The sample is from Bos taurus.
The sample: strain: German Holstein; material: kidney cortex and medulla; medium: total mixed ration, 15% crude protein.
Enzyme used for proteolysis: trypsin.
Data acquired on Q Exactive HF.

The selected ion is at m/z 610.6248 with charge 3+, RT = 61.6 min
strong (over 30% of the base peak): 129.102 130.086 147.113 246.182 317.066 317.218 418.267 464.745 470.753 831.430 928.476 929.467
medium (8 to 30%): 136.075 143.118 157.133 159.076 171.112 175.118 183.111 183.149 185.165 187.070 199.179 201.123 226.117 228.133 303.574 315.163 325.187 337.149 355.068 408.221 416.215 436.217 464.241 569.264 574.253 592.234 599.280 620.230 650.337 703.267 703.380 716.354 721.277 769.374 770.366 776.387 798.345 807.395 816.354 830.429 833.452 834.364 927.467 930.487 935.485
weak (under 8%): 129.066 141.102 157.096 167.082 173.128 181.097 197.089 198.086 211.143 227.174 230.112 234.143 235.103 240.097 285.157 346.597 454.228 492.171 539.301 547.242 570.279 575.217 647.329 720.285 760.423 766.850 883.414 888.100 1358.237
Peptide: GTGEM[+15.9949]TQLLNSLC[+47.9847]TAVK
ID confidence: 90%
Next best: none found
Mods: oxidation on M5 and trioxidation on C13
Cleavages seen: 11 of 16
Precursor neutral mass: 1828.853 Da
Order not shown by the fragments: G1-T2, G3-M5, T6-Q7, S11-L12
Explained peaks: {"129.102": "y1-H2O", "130.086": "y1-NH3", "147.113": "y1", "159.076": "b2", "198.086": "b3-H2O", "201.123": "y4-NH3²⁺", "246.182": "y2", "315.163": "LNS internal", "317.218": "y3", "418.267": "y4", "492.171": "b5", "569.264": "y5", "575.217": "b6-H2O", "703.267": "b7-H2O", "721.277": "b7", "769.374": "y7", "770.366": "b8-CH4SO", "816.354": "b8-H2O", "834.364": "b8", "883.414": "y8"}